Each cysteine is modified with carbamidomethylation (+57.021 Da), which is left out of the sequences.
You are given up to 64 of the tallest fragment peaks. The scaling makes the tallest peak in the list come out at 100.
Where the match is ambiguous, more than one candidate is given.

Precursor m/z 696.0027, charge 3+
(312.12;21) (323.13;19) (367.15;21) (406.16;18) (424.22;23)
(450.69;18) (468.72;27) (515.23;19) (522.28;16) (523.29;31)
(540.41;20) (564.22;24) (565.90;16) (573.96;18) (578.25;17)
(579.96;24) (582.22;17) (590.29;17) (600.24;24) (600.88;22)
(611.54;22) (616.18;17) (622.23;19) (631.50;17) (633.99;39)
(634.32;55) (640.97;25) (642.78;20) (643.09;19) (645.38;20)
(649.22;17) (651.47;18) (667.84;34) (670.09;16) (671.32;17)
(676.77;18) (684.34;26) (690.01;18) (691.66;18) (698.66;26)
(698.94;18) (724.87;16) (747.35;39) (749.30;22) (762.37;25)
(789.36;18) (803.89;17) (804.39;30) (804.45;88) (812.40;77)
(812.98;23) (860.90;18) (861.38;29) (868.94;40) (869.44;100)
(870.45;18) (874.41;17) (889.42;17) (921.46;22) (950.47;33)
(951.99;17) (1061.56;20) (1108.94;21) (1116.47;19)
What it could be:
1. GEYLTGMHHQQPIAVGGYK, good, 85%
Modifications: none
Formula: C93H140N26O27S
Theoretical neutral mass: 2085.0102 Da
Share of listed intensity explained: 26%
Backbone bonds with an ion: 7 of 18
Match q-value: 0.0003
Cleavage: one end was not made by the enzyme
Residues whose order the peaks leave open: G1-E2, T5-M7, H8-Q11, P12-A14, G16-K19
Assignments:
| m/z | ion |
|---|---|
| 424.22 | y4 |
| 522.28 | y10-NH3++ |
| 523.29 | y5 |
| 667.84 | y12++ |
| 690.01 | parent-H2O+++ |
| 724.87 | y13-NH3++ |
| 803.89 | y15-NH3++ |
| 804.39 | y15-NH3++ isotope |
| 804.45 | y8 |
| 812.40 | y15++ |
| 868.94 | y16++ |
| 950.47 | y17++ |

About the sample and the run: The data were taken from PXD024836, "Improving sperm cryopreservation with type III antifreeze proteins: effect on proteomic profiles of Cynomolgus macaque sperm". Sample details: organism: Macaca fascicularis; material: sperm. The peptides result from digestion with trypsin. The data come from timsTOF Pro.